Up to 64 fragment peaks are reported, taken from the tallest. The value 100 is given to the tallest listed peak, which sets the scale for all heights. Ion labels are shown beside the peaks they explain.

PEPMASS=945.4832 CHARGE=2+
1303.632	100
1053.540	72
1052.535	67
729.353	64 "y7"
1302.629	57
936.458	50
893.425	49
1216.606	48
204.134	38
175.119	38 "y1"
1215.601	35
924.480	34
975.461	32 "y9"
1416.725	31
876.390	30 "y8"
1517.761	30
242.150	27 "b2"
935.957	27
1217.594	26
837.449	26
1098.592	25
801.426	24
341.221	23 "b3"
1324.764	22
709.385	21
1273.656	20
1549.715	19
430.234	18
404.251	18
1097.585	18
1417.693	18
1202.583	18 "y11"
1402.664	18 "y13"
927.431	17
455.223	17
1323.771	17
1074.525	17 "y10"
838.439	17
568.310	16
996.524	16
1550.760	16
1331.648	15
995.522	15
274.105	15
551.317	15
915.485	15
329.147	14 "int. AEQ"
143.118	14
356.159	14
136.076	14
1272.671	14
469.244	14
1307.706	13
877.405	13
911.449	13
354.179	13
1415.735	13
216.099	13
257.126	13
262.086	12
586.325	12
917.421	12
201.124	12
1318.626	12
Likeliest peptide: QLVFAEQVVM[Oxidation]PSSPADR
Certainty: 0.85
PTMs: oxidation on M10
Formula: C82H132N22O27S
Error: +8.8 ppm
Bonds covered: 9 of 16
Neutral mass: 1888.952 Da
Likely co-fragmented peptide: VGSQTLSYGASGAGTFSLGK, 2+, precursor 944.48. Ions: y2 204.134, y4 404.251, y5 551.317, y7 709.385, y9 837.449, y10 924.480, y11 995.522, y12 1052.535, y13 1215.601, y14 1302.629

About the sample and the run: Sample details: organism: Synechococcus; treatment: cyanophage infection. The proteins were cleaved with trypsin. Tandem mass spectra were obtained on Q Exactive by means of HCD fragmentation.